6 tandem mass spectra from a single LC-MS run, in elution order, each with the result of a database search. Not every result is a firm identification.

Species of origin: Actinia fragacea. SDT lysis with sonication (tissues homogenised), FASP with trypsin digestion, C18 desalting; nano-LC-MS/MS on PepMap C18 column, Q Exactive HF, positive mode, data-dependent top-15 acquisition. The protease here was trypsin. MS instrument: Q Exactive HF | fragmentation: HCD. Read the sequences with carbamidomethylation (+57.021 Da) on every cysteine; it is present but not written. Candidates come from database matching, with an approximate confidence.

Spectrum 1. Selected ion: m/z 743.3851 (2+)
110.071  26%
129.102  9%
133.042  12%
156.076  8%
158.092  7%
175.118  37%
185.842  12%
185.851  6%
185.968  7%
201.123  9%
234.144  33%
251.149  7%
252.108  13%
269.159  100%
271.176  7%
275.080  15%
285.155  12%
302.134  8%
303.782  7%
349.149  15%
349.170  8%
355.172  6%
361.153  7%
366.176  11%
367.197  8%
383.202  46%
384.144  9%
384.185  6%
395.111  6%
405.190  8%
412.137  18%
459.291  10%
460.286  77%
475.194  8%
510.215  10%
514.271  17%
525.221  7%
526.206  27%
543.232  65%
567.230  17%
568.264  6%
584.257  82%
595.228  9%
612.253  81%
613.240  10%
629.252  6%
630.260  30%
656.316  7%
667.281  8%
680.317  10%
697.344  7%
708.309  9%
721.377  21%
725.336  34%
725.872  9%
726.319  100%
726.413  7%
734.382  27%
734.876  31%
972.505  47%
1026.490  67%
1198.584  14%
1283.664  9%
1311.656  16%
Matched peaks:
m/z 158.09: y(1)-NH3
m/z 175.12: y(1)
m/z 271.18: y(2)-NH3
m/z 302.13: SVD internal
m/z 460.29: y(4)
m/z 514.27: b(5)
m/z 734.38: precursor-H2O^2
m/z 734.88: precursor-NH3^2
m/z 972.51: y(9)
m/z 1026.49: b(10)
m/z 1198.58: b(12)
m/z 1283.66: a(13)
m/z 1311.66: b(13)
Assignment: AATNRPNSVDTALR
Reliability: 0.65
Precursor neutral mass: 1484.756 Da

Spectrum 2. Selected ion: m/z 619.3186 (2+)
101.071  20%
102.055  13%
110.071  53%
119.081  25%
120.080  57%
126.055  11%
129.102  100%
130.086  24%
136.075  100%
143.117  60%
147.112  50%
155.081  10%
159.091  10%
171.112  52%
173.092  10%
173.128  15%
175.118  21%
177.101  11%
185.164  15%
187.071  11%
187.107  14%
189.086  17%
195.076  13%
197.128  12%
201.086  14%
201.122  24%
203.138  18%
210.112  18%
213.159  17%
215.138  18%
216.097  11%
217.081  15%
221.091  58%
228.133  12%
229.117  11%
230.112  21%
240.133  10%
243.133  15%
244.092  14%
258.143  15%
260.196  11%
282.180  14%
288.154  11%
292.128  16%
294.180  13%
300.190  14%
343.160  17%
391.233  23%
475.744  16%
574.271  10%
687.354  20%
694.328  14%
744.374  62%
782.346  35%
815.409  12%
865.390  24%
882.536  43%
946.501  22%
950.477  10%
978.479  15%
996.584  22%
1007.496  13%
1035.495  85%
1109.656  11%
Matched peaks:
m/z 110.07: imm(H)
m/z 136.08: imm(Y)
m/z 203.14: y(2)
m/z 221.09: b(2)
m/z 228.13: GGI internal
m/z 292.13: b(3)
m/z 694.33: b(7)
m/z 865.39: b(10)
m/z 946.50: y(11)
m/z 950.48: a(11)
m/z 978.48: b(11)
m/z 1007.50: a(12)
m/z 1035.50: b(12)
Assignment: YGAPPHAGGGIGLA
Reliability: 0.75
Precursor neutral mass: 1236.623 Da

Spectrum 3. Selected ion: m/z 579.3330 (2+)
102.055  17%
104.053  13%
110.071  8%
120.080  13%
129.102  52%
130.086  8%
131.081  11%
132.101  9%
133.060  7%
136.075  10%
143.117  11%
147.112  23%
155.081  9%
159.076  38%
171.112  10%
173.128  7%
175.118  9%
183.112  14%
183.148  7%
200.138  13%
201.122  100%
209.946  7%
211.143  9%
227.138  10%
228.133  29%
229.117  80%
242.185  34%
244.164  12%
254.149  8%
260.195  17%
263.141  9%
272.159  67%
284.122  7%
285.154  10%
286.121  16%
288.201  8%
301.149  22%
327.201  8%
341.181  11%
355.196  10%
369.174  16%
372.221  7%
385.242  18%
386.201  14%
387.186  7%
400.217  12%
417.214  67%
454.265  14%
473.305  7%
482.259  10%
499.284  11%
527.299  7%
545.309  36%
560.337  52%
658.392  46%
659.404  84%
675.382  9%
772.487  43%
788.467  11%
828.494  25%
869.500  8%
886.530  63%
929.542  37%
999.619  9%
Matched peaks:
m/z 102.06: imm(E)
m/z 104.05: imm(M)
m/z 132.10: y(1)
m/z 201.12: a(2)
m/z 229.12: b(2)
m/z 254.15: TGI-H2O internal
m/z 263.14: y(2)
m/z 272.16: TGI internal
m/z 286.12: PGM internal
m/z 369.17: b(4)-H2O
m/z 385.24: TGIL internal
m/z 387.19: b(4)
m/z 417.21: y(4)
m/z 482.26: b(5)-H2O
m/z 545.31: y(5)
m/z 658.39: y(6)
m/z 828.49: y(8)
m/z 929.54: y(9)
Assignment: VETGILKPGML
Reliability: 0.99
Explained intensity: 42%
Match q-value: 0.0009
Precursor neutral mass: 1156.651 Da
Order not shown by the fragments: V1-E2, P8-G9

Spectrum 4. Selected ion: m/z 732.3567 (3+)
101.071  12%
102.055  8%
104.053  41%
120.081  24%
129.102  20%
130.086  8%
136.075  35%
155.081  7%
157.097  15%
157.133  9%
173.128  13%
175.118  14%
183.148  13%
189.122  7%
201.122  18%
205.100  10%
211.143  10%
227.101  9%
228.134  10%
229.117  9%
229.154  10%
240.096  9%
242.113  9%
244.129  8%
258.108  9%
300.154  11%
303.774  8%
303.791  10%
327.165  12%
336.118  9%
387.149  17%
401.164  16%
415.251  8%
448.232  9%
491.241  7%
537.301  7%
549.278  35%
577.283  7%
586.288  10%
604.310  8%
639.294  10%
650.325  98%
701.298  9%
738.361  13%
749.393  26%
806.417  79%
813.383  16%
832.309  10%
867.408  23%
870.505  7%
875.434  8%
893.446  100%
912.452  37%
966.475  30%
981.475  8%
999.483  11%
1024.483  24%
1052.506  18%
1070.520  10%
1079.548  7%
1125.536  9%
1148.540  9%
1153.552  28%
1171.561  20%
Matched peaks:
m/z 104.05: imm(M)
m/z 129.10: GV-CO internal
m/z 136.08: imm(Y)
m/z 157.10: GV internal
m/z 173.13: VT-CO internal
m/z 175.12: y(1)
m/z 201.12: VT internal
m/z 228.13: LN internal
m/z 229.12: DL internal
m/z 244.13: SGV internal
m/z 336.12: b(3)
m/z 448.23: y(3)
m/z 491.24: b(9)-H2O^2
m/z 549.28: y(4)
m/z 577.28: b(11)-H2O^2
m/z 586.29: b(11)^2
m/z 650.33: y(5)
m/z 749.39: y(6)
m/z 806.42: y(7)
m/z 813.38: b(7)
m/z 875.43: y(8)-H2O
m/z 893.45: y(8)
m/z 912.45: b(8)
m/z 981.48: b(9)-H2O
m/z 999.48: b(9)
m/z 1024.48: y(9)
m/z 1052.51: b(10)-H2O
m/z 1070.52: b(10)
m/z 1125.54: y(10)
m/z 1153.55: b(11)-H2O
m/z 1171.56: b(11)
Assignment: YGDLNHLVSATMSGVTTCLR
Reliability: 0.99
Explained intensity: 67%
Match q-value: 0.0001
Precursor neutral mass: 2194.048 Da
Order not shown by the fragments: Y1-D3, L4-L7, C18-L19

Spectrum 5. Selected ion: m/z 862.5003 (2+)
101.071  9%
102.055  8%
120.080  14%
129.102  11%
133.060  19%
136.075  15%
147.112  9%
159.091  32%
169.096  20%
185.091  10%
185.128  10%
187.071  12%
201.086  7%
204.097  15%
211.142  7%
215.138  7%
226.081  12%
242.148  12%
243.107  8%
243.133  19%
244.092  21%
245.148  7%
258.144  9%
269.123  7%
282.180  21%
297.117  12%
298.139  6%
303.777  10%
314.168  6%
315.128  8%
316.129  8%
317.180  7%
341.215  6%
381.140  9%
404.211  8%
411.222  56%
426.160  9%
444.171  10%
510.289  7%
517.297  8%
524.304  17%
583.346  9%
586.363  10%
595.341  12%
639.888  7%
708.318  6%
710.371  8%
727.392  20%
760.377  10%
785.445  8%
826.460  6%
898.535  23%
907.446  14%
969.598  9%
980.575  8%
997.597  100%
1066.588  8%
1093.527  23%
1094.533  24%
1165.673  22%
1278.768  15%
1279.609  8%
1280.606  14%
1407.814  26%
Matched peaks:
m/z 101.07: imm(Q)
m/z 102.06: imm(E)
m/z 133.06: y(1)
m/z 187.07: y(2)-NH3
m/z 204.10: y(2)
m/z 282.18: PAL internal
m/z 314.17: ALE internal
m/z 317.18: y(3)
m/z 341.22: QIV internal
m/z 411.22: PALE internal
m/z 524.30: PALEL internal
m/z 583.35: b(11)^2
m/z 595.34: PALELA internal
m/z 639.89: b(12)^2
m/z 710.37: y(7)-NH3
m/z 727.39: y(7)
m/z 785.45: b(7)
m/z 826.46: y(8)
m/z 898.54: b(8)
m/z 969.60: a(9)
m/z 980.58: b(9)-NH3
m/z 997.60: b(9)
m/z 1278.77: b(12)
m/z 1407.81: b(13)
Assignment: KISSIQQIVPALELAN
Reliability: 0.99
Explained intensity: 47%
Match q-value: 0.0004
Precursor neutral mass: 1722.986 Da
Order not shown by the fragments: K1-Q7, P10-A11

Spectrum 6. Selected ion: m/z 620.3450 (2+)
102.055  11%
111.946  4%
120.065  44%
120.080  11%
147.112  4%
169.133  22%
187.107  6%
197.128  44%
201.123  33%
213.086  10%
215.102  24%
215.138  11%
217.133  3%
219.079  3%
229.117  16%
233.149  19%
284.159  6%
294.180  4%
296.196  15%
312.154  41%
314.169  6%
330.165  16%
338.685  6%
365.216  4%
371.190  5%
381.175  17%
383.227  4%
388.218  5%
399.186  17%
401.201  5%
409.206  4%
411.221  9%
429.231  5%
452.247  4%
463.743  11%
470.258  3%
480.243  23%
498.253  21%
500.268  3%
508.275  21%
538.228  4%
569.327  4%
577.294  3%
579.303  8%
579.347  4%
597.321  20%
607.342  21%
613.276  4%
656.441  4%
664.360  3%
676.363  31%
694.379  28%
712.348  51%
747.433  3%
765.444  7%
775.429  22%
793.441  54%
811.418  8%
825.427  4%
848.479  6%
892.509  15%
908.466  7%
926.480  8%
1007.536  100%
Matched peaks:
m/z 102.06: y(1)-H2O
m/z 120.07: y(1)
m/z 169.13: a(2)
m/z 187.11: VS internal
m/z 197.13: b(2)
m/z 201.12: DL-CO internal
m/z 213.09: PD internal
m/z 215.10: DV internal
m/z 215.14: y(2)-H2O
m/z 229.12: DL internal
m/z 233.15: y(2)
m/z 294.18: PVP internal
m/z 296.20: b(3)
m/z 312.15: VPD internal
m/z 314.17: VVD internal
m/z 330.17: y(3)-H2O
m/z 399.19: PDVS internal
m/z 401.20: DVSV internal
m/z 409.21: PVPD internal
m/z 411.22: VPDV internal
m/z 429.23: y(4)-H2O
m/z 498.25: PDVSV internal
m/z 508.28: b(5)
m/z 579.35: a(6)
m/z 597.32: PDVSVV internal
m/z 607.34: b(6)
m/z 676.36: b(7)-H2O
m/z 694.38: b(7)
m/z 765.44: a(8)
m/z 775.43: b(8)-H2O
m/z 793.44: b(8)
m/z 892.51: b(9)
m/z 926.48: y(9)-H2O
m/z 1007.54: b(10)
Assignment: VPVPDVSVVDLT
Reliability: 0.99
Explained intensity: 76%
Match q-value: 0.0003
Precursor neutral mass: 1238.675 Da
Order not shown by the fragments: V1-P2, P4-D5